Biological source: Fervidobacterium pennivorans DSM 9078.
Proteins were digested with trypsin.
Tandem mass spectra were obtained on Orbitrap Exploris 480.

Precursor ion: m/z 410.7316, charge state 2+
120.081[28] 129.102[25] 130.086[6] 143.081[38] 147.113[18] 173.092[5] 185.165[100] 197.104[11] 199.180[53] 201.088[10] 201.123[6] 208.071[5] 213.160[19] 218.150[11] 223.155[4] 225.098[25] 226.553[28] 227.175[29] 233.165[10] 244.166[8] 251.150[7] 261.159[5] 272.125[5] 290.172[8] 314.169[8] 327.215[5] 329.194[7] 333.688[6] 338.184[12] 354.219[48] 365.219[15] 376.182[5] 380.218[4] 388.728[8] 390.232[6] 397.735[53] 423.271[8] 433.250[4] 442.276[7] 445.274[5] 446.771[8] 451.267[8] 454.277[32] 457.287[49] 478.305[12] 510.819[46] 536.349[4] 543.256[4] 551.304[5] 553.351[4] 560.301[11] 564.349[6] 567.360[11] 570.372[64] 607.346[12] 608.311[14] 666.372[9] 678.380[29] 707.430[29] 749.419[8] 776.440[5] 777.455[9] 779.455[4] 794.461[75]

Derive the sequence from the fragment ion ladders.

The precursor's neutral mass is 819.449 Da, given m/z 410.7316 and charge 2+.

y ions, from the C-terminus, starting at water plus a proton (19.018):
y1 147.113: +128.095 = K
y2 218.150: +71.037 = A
y3 365.219: +147.069 = F
y4 478.305: +113.086 = L/I
y5 607.346: +129.041 = E
y6 678.380: +71.034 = A
y7 749.419: +71.039 = A
Subtract the last y ion from the whole peptide (MH+): 71.04 = A

Matched to AAAELFAK, 819.449 Da calc. Note that the steps do not separate L from I.

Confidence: 99%
Ions assigned:
| m/z | ion |
|---|---|
| 120.081 | F immonium |
| 129.102 | y1-18 |
| 130.086 | y1-17 |
| 143.081 | b2 |
| 147.113 | y1 |
| 201.123 | y2-17 |
| 218.150 | y2 |
| 365.219 | y3 |
| 478.305 | y4 |
| 607.346 | y5 |
| 678.380 | y6 |
| 749.419 | y7 |
Likely also present: VILLSHLGRPK [z=3] - b2 213.160, y2 244.166, y4 457.287, y5 570.372, y6 707.430, y7 794.461